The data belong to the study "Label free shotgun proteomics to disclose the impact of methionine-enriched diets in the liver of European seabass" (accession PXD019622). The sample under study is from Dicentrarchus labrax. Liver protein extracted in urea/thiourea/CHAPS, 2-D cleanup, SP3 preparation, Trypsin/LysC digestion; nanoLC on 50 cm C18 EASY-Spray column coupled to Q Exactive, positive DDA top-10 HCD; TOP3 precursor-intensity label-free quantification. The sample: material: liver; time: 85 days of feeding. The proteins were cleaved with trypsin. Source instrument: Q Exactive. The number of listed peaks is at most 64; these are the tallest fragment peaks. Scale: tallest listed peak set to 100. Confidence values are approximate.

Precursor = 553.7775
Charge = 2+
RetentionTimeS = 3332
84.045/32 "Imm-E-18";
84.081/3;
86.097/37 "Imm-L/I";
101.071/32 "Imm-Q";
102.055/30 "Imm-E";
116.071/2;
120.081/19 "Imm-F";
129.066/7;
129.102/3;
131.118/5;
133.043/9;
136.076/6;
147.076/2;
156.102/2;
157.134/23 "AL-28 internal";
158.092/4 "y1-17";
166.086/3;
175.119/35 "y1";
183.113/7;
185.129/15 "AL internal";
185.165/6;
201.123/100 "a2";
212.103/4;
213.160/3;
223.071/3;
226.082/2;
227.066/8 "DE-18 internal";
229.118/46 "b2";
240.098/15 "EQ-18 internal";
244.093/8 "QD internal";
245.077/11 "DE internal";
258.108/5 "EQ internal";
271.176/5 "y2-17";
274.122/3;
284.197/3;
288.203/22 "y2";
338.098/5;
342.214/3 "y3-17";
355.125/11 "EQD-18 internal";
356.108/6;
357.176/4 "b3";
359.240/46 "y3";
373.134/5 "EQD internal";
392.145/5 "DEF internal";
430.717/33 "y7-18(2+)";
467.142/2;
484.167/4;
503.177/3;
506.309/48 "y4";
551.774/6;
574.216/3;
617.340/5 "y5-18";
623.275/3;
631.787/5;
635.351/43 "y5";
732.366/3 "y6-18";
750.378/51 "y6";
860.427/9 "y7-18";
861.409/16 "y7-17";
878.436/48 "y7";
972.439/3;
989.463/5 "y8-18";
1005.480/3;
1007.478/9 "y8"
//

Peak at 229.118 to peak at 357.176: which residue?
The step is 128.058; glutamine (Q) has residue mass 128.059 and matches it.

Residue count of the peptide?
Peptide length = 9 residues.

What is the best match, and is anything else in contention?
{"VEQDEFALR": "99%"}

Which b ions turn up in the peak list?
b2 and b3.

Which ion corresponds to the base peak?
m/z 201.123 is a2: the first 2 residues (VE), charge 1+, minus CO.

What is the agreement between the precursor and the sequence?
Referenced to the computed m/z of 553.7775, the error is +0.1 ppm.